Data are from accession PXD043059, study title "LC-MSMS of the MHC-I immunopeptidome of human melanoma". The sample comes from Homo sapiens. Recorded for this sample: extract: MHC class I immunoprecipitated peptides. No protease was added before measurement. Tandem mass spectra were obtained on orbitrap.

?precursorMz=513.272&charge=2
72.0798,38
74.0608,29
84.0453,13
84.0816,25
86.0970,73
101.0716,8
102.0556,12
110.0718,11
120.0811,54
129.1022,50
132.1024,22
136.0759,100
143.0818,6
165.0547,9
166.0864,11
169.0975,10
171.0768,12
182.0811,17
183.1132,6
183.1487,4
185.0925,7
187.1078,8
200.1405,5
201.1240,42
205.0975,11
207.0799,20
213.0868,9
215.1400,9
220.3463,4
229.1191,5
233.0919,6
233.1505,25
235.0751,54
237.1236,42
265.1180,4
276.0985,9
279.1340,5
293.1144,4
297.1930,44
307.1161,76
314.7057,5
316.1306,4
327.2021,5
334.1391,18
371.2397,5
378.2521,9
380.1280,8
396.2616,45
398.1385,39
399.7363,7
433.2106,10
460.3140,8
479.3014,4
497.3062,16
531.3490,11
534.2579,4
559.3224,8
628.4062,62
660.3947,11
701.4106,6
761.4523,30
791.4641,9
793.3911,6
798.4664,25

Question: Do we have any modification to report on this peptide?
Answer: Yes, the peptide is modified: oxidation on M1.

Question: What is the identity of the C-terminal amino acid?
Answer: It is leucine or isoleucine (L/I).

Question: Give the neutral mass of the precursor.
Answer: (m/z − 1.00728) × 2 = 1024.529 Da.

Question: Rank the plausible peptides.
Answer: M[Oxidation]SYPAKVTL
Est. probability: 99%

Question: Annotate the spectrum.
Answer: imm(V) (72.08) | imm(T) (74.06) | imm(K-NH3) (84.08) | imm(L/I) (86.10) | y1 (132.10) | imm(Y) (136.08) | b2-CH4SO (171.08) | a2 (207.08) | y2-H2O (215.14) | y2 (233.15) | b2 (235.08) | int. PAK (297.19) | y6++ (314.71) | b3-CH4SO (334.14) | b3-H2O (380.13) | int. PAKV (396.26) | b3 (398.14) | y4 (460.31) | int. PAKVT (497.31) | y5 (531.35) | y6 (628.41) | y7 (791.46) | b7 (793.39)

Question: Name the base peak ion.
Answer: Ion imm(Y) is the peak at m/z 136.0759: the immonium ion of tyrosine.